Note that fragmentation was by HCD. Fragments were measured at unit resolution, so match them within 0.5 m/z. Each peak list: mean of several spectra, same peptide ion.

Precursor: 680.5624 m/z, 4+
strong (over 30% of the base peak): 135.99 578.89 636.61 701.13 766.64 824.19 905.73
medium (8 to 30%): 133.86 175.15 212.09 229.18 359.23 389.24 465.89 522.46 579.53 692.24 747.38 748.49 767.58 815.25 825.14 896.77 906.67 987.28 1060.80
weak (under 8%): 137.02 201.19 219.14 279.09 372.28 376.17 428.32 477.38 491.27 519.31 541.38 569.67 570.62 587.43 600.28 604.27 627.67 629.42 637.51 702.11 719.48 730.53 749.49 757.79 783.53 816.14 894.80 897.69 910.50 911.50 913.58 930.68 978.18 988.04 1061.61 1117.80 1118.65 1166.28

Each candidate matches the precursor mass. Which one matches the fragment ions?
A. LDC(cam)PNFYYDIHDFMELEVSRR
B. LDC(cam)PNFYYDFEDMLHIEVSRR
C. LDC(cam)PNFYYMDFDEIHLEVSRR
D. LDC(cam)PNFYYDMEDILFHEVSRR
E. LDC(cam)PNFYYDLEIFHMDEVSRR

The answer is D.

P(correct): 99%
Interpreted peaks: 175.15 y1, 783.53 y6, 930.68 y7, 465.89 y7^2, 522.46 y8^2, 578.89 y9^2, 636.61 y10^2, 701.13 y11^2, 766.64 y12^2, 824.19 y13^2, 905.73 y14^2, 987.28 y15^2, 1060.80 y16^2, 1117.80 y17^2, 1166.28 y18^2, 229.18 b2, 389.24 b3, 600.28 b5, 747.38 b6, 910.50 b7, 629.42 y5-NH3, 913.58 y7-NH3, 896.77 y14-H2O^2, 201.19 a2, 135.99 imm Y, 748.49 b6 13C, 911.50 b7 13C